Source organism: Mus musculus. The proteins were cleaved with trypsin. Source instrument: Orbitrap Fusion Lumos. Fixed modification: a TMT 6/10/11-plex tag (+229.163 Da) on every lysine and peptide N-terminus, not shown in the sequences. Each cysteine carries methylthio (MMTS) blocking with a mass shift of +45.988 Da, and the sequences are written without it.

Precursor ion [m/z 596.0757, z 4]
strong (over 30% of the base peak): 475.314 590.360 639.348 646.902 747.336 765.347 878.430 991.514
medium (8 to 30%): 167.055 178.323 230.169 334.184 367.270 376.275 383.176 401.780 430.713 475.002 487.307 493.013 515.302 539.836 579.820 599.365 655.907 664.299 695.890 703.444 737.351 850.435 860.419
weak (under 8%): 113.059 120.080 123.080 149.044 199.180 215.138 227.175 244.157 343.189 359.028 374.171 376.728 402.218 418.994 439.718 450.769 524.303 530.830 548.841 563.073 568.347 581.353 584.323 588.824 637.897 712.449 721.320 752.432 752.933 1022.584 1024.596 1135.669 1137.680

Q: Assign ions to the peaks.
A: imm F 120.080 | internal LL-CO 199.180 | internal TL 215.138 | internal LL 227.175 | tag ion 230.169 | y2²⁺ 367.270 | y1 376.275 | y3-H3PO4²⁺ 401.780 | b2 402.218 | y3²⁺ 450.769 | y4-H3PO4²⁺ 475.314 | a3 487.307 | b3 515.302 | y4²⁺ 524.303 | y5-H3PO4²⁺ 539.836 | y5-H2O²⁺ 579.820 | y5²⁺ 588.824 | y6-H3PO4²⁺ 590.360 | y6²⁺ 639.348 | y7-H3PO4²⁺ 646.902 | b4 664.299 | y7²⁺ 695.890 | y8-H3PO4²⁺ 703.444 | a5 737.351 | b5-H2O 747.336 | y8²⁺ 752.432 | y8²⁺ 13C 752.933 | b5 765.347 | a6 850.435 | b6-H2O 860.419 | b6 878.430 | b7 991.514

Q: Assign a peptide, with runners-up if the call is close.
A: DGICTLLITEFS(ph)KK (0.99)

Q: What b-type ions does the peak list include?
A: b2, b3, b4, b5, b6 and b7.

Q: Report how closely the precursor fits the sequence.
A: Error -0.8 ppm vs. calculated m/z 596.0762.

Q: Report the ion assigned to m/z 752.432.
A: The peak at m/z 752.432 is the ion y8²⁺, which here means the last 8 residues (LITEFSKK), charge 2+.

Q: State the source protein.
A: Myomesin-1 (Myom1, Q62234), residues 1390 to 1403.